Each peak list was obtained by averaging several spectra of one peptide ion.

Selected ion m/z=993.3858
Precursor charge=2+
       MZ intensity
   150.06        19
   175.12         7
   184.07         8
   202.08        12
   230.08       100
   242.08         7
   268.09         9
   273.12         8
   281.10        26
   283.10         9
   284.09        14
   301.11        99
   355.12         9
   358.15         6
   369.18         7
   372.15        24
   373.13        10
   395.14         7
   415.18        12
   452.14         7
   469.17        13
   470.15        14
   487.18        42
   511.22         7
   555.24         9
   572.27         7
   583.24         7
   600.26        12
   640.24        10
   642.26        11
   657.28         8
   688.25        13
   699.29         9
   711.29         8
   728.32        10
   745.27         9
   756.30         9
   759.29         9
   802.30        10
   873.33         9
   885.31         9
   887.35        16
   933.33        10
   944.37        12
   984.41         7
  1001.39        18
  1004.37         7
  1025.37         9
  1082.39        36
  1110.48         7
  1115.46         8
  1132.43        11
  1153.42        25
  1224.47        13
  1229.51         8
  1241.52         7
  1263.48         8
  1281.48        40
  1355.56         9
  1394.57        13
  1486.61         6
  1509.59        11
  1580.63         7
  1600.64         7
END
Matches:
* NDAADLGAAGGM[Carbamidomethyl]GGMGGMGGMM: 0.50
* NDAADLGAAGGMGGM[Carbamidomethyl]GGMGGMM: 0.30
* NDAADLGAAGGMGGMGGM[Carbamidomethyl]GGMM: 0.15
Positional isomers that this scan does not fully resolve.
Annotated peaks (best match): y1 = 150.06, a2 = 202.08, b2 = 230.08, a3 = 273.12, y2 = 281.10, b3-H2O = 283.10, b3-NH3 = 284.09, b3 = 301.11, b4-NH3 = 355.12, b4 = 372.15, int. DAAD = 373.13, y4 = 395.14, b5-H2O = 469.17, b5-NH3 = 470.15, b5 = 487.18, a6 = 572.27, b6-NH3 = 583.24, b6 = 600.26, b7 = 657.28, b8-NH3 = 711.29, b8 = 728.32, y10 = 885.31

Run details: Taxonomy: Escherichia coli. Dissociation method: HCD.